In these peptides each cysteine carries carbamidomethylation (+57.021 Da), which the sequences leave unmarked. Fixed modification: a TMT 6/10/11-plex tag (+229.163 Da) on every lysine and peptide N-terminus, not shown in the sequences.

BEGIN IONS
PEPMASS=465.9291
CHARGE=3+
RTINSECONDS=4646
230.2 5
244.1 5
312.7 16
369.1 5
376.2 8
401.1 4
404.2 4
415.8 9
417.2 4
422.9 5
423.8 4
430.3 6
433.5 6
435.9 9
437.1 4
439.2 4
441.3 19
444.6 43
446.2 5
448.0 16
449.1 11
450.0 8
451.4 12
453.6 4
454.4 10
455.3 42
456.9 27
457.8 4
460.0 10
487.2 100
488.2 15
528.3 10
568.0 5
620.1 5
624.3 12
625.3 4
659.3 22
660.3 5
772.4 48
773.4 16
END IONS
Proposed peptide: IQGMLHPNTR
Confidence in the match: very likely, 90%
Next best: none found
PTMs: only the fixed ones | Formula: C57[13C]4H103N18[15N]O16S | Error: -0.1 ppm | Backbone bonds with an ion: 4 of 9 | Species: Mus musculus
Peak labels:
y4: 487.2
y4++: 244.1
y5: 624.3
y5++: 312.7
b3: 528.3
b4: 659.3
b5: 772.4
b6++: 455.3
b6-H2O++: 446.2
y8-H2O++ or b2-NH3: 454.4
precursor-H2O+++: 460.0
y4 M+1: 488.2
y5 M+1: 625.3
b4 M+1: 660.3
b5 M+1: 773.4

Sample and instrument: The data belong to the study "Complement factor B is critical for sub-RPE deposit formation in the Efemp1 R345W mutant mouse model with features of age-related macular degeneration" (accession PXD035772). Sample from Mus musculus. Whole eyes minus lens; reduction, alkylation, ethanol-chloroform precipitation, trypsin digestion, TMT11 labelling, pooled, high-pH reversed-phase fractionation into 12 fractions, SPS-MS3 on Orbitrap Fusion Lumos. Proteolytic enzyme: trypsin. Run on Orbitrap Fusion Lumos, fragmented with CID. Low-resolution MS/MS; allow 0.5 m/z on fragment masses.